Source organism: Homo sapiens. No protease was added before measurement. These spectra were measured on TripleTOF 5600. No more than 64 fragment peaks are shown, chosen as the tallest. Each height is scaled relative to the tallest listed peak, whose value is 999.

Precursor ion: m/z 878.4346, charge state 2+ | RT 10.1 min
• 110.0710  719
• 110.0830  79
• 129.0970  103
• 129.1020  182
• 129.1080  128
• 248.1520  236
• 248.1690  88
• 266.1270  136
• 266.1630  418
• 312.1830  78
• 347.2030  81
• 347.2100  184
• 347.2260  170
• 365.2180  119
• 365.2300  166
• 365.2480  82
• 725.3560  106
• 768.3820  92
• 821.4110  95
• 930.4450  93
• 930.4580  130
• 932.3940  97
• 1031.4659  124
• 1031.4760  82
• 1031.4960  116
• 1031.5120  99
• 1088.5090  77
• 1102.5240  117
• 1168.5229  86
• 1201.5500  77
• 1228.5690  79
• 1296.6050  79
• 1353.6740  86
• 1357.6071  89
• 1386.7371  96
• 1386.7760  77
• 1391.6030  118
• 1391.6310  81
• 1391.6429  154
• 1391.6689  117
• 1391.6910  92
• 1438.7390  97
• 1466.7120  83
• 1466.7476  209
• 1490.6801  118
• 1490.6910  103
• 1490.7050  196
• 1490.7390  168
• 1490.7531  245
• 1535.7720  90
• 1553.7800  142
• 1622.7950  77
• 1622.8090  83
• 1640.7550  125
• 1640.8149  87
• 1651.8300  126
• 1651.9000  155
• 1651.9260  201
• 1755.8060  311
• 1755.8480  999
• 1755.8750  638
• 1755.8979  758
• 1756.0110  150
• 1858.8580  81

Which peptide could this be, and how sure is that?
1) HKVYACEVTHQGLSSP: very high, 99%

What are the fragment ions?
725.3560 y(7), 1228.5690 y(12), 1391.6310 y(13), 1490.6910 y(14), 266.1630 b(2), 365.2300 b(3), 930.4450 b(8), 1031.4960 b(9), 1296.6050 b(11), 1466.7120 b(13), 1553.7800 b(14), 1640.7550 b(15), 248.1520 b(2)-H2O, 1535.7720 b(14)-H2O, 768.3820 b(14)-H2O^2+, 1622.7950 b(15)-H2O, 1755.8480 parent, 110.0710 imm(H)

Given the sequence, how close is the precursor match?
Calculated m/z: 878.4278; error: +7.8 ppm.

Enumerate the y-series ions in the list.
y7, y12, y13 and y14.

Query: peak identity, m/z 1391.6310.
m/z 1391.6310 is y(13): the last 13 residues (YACEVTHQGLSSP), charge 1+.